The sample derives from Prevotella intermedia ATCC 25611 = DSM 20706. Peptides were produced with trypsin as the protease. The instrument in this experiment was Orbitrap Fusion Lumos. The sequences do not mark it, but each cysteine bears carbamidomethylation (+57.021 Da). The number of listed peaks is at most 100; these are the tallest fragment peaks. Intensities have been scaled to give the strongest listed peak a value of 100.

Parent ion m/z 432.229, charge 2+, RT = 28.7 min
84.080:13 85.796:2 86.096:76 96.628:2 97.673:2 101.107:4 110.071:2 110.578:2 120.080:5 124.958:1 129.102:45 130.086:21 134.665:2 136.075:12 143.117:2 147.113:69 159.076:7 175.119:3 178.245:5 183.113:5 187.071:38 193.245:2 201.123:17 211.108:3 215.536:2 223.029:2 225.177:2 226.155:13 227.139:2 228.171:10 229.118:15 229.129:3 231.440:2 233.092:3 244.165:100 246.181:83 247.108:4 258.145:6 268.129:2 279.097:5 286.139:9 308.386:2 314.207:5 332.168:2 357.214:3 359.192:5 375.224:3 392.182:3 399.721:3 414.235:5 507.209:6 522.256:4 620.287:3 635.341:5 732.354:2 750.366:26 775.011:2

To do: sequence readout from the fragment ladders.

The precursor, m/z 432.229 with charge state 2+, has neutral mass 862.443 Da.

y series, C-terminal end first, starting from the mass of water plus a proton (19.018):
y1 147.113: +128.095 = K
y2 244.165: +97.052 = P
y3 359.192: +115.027 = D
y4 522.256: +163.064 = Y
y5 635.341: +113.085 = L/I
y6 750.366: +115.025 = D
Subtract the last y ion from the whole peptide (MH+): 113.08 = L/I

Reading the b ions from the N-terminus, with a proton (1.007) as the start:
b2 229.118: +228.111 = a gap that may be D + L/I, or E + V, or M + P (this step gives no order)
b? 620.287: +391.169 = a gap, not read here
From the last b ion to the whole peptide (MH+, less water): 225.15 = a gap that may be K + P (this step gives no order)

The spectrum matches IDLYDPK, whose calculated mass is 862.444 Da. These steps cannot tell L from I.

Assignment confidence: secure, 99%
Ion assignments: 84.080 Imm-K-NH3 | 86.096 Imm-L/I | 101.107 Imm-K | 129.102 y1-H2O | 130.086 y1-NH3 | 136.075 Imm-Y | 147.113 y1 | 201.123 a2 | 211.108 b2-H2O | 226.155 y2-H2O | 227.139 y2-NH3 | 229.118 b2 | 244.165 y2 | 279.097 internal-YD | 314.207 a3 | 359.192 y3 | 392.182 internal-DLY | 507.209 internal-DLYD | 522.256 y4 | 620.287 b5 | 635.341 y5 | 732.354 y6-H2O | 750.366 y6